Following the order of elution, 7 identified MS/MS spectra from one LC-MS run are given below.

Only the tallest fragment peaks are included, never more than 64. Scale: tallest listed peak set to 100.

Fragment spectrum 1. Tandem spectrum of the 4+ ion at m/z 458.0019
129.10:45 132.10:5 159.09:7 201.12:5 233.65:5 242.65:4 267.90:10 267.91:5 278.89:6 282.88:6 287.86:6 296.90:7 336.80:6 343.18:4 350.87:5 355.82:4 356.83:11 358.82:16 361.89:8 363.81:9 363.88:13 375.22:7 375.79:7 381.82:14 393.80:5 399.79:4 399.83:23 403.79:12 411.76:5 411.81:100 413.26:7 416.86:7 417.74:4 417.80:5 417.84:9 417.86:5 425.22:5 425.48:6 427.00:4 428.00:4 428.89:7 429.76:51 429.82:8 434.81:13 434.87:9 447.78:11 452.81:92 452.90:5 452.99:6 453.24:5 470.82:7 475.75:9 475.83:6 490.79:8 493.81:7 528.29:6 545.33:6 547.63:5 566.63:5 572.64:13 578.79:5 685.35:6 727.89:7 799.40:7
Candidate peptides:
- RQKAEADKNDKAVKDL (prob. 0.90)
Precursor error: -1.0 ppm | Share of listed intensity explained: 10% | Backbone bonds with an ion: 8 of 15 | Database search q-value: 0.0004 | Stretches of unproven order: R1-K3, E5-D7, K8-D10, A12-V13
Explained peaks:
mz,ion
132.10,y1+
233.65,b4-H2O++
242.65,b4++
375.22,y3+
413.26,b3+
428.89,b11+++
528.29,b14+++
545.33,y5+
566.63,b15+++
578.79,b10++
727.89,b13++
799.40,b7+

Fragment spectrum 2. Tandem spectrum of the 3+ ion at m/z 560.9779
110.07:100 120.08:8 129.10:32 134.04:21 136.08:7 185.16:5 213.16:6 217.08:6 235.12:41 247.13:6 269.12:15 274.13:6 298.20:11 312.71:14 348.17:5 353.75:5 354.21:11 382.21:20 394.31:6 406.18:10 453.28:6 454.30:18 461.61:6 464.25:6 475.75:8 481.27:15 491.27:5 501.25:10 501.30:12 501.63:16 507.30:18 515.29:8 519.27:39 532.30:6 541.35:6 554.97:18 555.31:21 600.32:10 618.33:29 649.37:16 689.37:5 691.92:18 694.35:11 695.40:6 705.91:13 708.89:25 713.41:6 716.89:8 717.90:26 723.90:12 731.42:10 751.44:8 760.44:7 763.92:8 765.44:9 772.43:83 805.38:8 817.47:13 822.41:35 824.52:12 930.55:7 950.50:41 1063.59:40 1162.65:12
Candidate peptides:
- HPGNLVIKQRFSGID (prob. 0.99)
Precursor error: +0.7 ppm | Share of listed intensity explained: 71% | Backbone bonds with an ion: 10 of 14 | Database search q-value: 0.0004 | From protein: Nidogen-1 (NID1, P14543) | Stretches of unproven order: G3-N4, R10-G13
Explained peaks:
mz,ion
110.07,imm. H
120.08,imm. F
134.04,y1+
185.16,int. LV-CO
213.16,int. LV
235.12,b2+
247.13,y2+
269.12,int. PGN
274.13,b3-H2O+
382.21,int. PGNL
406.18,b4+
475.75,y8++
481.27,int. PGNLV
491.27,a5+
501.25,b5-H2O+
515.29,y14+++
519.27,b5+
532.30,y9++
554.97,parent-H2O+++
555.31,parent-H2O+++ 13C
600.32,b6-H2O+
618.33,b6+
694.35,y6+
708.89,b13-H2O++
713.41,b7-H2O+
717.90,b13++
723.90,y13++
731.42,b7+
763.92,y14-NH3++
765.44,b14-H2O++
772.43,y14++
805.38,y7-NH3+
822.41,y7+
950.50,y8+
1063.59,y9+
1162.65,y10+

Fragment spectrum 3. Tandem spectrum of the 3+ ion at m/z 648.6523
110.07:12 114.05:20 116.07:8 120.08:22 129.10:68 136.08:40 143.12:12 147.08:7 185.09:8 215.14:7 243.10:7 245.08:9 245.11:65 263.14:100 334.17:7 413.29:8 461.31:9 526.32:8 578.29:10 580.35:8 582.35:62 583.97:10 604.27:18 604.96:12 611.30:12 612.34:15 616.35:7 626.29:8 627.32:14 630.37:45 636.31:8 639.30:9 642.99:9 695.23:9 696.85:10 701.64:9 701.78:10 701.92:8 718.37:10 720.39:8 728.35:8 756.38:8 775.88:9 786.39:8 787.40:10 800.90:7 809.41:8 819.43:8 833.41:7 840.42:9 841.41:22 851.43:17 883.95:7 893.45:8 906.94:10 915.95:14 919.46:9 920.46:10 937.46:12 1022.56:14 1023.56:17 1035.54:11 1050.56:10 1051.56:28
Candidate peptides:
- [+42.0106]-AEDM[+15.9949]ETKIKNYKTAPF (prob. 0.90)
Precursor error: +0.2 ppm | Share of listed intensity explained: 31% | Backbone bonds with an ion: 6 of 15 | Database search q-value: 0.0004 | From protein: Cytochrome c oxidase subunit 6B1 (COX6B1, P14854) | Stretches of unproven order: D3-M4, E5-K9, N10-T13, P15-F16
Explained peaks:
mz,ion
114.05,b1+
120.08,imm. F
136.08,imm. Y
243.10,b2+
263.14,y2+
334.17,y3+
627.32,parent-CH4SO+++
720.39,y12++
819.43,y14-CH4SO++
840.42,y7+
841.41,b14++
851.43,y14++
883.95,y15-CH4SO++
906.94,y15-H2O++
915.95,y15++

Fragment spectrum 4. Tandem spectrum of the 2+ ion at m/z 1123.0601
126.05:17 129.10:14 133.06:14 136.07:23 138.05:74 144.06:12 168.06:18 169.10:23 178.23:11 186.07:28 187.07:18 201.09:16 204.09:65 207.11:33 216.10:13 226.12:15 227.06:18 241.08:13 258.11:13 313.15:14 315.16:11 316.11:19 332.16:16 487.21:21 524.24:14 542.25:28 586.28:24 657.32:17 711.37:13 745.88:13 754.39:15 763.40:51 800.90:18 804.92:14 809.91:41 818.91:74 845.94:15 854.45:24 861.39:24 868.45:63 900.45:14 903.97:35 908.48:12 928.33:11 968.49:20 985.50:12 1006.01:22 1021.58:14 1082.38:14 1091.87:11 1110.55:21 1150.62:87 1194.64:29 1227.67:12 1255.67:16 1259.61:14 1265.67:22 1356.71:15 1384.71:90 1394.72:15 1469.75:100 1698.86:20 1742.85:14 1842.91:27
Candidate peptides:
- AYPAGSTQPIRIEPSSSQVAEG (prob. 0.90)
Precursor error: +1.5 ppm | Share of listed intensity explained: 37% | Backbone bonds with an ion: 10 of 21 | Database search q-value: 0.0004 | From protein: Basement membrane-specific heparan sulfate proteoglycan core protein (HSPG2, P98160) | Stretches of unproven order: A1-Y2, G5-S6, T7-Q8, P9-I10, R11-I12, P14-S17, Q18-V19, A20-G22
Explained peaks:
mz,ion
136.07,imm. Y
187.07,y2-H2O+
207.11,a2+
216.10,int. AGS
226.12,int. PAG
258.11,y3-H2O+
313.15,int. PAGS
315.16,int. SQV
332.16,b3+
487.21,int. PSSSQ
542.25,int. PAGSTQ
586.28,int. PSSSQV
861.39,y9+
985.50,b19++
1006.01,y20++
1227.67,a12+
1255.67,b12+
1259.61,y12+
1356.71,a13+
1384.71,b13+
1469.75,y14+
1698.86,y16+
1742.85,b17+
1842.91,y18+

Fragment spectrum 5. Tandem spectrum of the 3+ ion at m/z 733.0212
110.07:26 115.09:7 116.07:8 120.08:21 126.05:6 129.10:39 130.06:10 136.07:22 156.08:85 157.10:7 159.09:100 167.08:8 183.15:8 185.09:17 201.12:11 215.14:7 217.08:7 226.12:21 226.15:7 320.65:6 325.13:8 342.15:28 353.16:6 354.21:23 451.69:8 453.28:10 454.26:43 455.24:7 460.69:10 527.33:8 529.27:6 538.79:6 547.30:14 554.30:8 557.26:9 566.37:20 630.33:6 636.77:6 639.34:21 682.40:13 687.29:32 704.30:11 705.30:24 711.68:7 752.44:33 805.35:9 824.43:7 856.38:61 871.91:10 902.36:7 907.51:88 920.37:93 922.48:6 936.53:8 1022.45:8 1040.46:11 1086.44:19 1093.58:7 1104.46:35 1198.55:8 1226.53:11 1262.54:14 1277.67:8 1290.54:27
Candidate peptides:
- DGRDIM[+15.9949]TDPSWPQKVIWH (prob. 0.99)
Precursor error: -0.2 ppm | Share of listed intensity explained: 79% | Backbone bonds with an ion: 11 of 17 | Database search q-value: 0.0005 | From protein: Collagen alpha-1(XV) chain (COL15A1, P39059) | Stretches of unproven order: D1-I5, P9-S10, P12-Q13
Explained peaks:
mz,ion
110.07,imm. H
156.08,y1+
157.10,int. PS-CO
159.09,imm. W
167.08,int. PS-H2O
185.09,int. PS
217.08,int. TD
226.12,int. PQ
342.15,y2+
354.21,int. PQK
451.69,b8-H2O++
453.28,int. PQKV
454.26,y7++
455.24,y3+
460.69,b8++
527.33,int. KVIW
529.27,a5+
538.79,y8-NH3++
547.30,y8++
554.30,y4+
557.26,b5+
566.37,int. PQKVI
630.33,y10-H2O++
636.77,b11-H2O++
639.34,y10++
682.40,y5+
704.30,b6+
711.68,parent-CH4SO+++
752.44,int. PQKVIW
805.35,b7+
856.38,b8-CH4SO+
871.91,b15++
902.36,b8-H2O+
907.51,y7+
920.37,b8+
1040.46,b10-CH4SO+
1086.44,b10-H2O+
1093.58,y8+
1104.46,b10+
1226.53,b11-CH4SO+
1262.54,a11+
1277.67,y10+
1290.54,b11+

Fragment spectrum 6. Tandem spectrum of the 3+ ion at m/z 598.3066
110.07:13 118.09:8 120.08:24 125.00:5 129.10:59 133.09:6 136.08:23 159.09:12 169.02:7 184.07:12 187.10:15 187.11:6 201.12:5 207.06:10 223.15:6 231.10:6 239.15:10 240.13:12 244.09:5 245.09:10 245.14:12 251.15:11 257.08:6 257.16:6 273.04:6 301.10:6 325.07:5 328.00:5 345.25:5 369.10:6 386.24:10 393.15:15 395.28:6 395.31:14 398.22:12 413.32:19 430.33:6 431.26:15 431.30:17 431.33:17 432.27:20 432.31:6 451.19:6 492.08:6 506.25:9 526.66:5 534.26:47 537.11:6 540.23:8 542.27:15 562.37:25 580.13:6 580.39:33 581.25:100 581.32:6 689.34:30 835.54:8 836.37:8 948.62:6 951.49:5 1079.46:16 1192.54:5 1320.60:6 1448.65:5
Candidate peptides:
- HLSFGFM[+15.9949]QDLQQKVV (prob. 0.99)
Precursor error: +0.1 ppm | Share of listed intensity explained: 19% | Backbone bonds with an ion: 9 of 14 | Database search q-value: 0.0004 | From protein: Macrosialin (CD68, P34810) | Stretches of unproven order: H1-L2, S3-G5, Q8-D9, K13-V14
Explained peaks:
mz,ion
110.07,imm. H
118.09,y1+
120.08,imm. F
223.15,a2+
251.15,b2+
345.25,y3+
540.23,b9++
542.27,b5+
689.34,b6+
836.37,b7+
1079.46,b9+
1192.54,b10+
1320.60,b11+
1448.65,b12+

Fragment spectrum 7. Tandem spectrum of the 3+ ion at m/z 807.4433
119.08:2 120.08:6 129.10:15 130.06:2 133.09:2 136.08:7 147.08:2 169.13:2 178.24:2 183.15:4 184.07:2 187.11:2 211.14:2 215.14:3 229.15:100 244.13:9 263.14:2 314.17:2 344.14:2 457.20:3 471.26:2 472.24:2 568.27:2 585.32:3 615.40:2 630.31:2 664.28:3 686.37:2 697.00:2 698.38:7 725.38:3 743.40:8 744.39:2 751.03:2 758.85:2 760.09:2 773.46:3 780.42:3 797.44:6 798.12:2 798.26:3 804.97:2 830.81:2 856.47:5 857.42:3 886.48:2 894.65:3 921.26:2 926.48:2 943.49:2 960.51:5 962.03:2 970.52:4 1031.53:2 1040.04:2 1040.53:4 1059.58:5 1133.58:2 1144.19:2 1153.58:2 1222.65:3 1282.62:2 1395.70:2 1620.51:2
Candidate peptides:
- IKNDNLVYVYNLGTKDVEIPL (prob. 0.90)
Precursor error: +3.4 ppm | Share of listed intensity explained: 59% | Backbone bonds with an ion: 9 of 20 | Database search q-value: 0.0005 | From protein: Laminin subunit alpha-4 (LAMA4, Q16363) | Stretches of unproven order: I1-D4, N5-L6, N11-L12, G13-E18, P20-L21
Explained peaks:
mz,ion
136.08,imm. Y
211.14,y2-H2O+
229.15,y2+
244.13,int. KD
263.14,int. VY
344.14,int. DVE
457.20,int. NDNL
471.26,b4+
472.24,b8-NH3++
568.27,b5-NH3+
698.38,b6+
725.38,b12++
780.42,b7-NH3+
797.44,b7+
943.49,b8-NH3+
960.51,b8+
1031.53,b18-NH3++
1040.04,b18++
1040.53,b18++ 13C
1059.58,b9+
1222.65,b10+

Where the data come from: This sample is of Homo sapiens origin. The peptides were analyzed without enzymatic digestion. Measured on LTQ Orbitrap (HCD).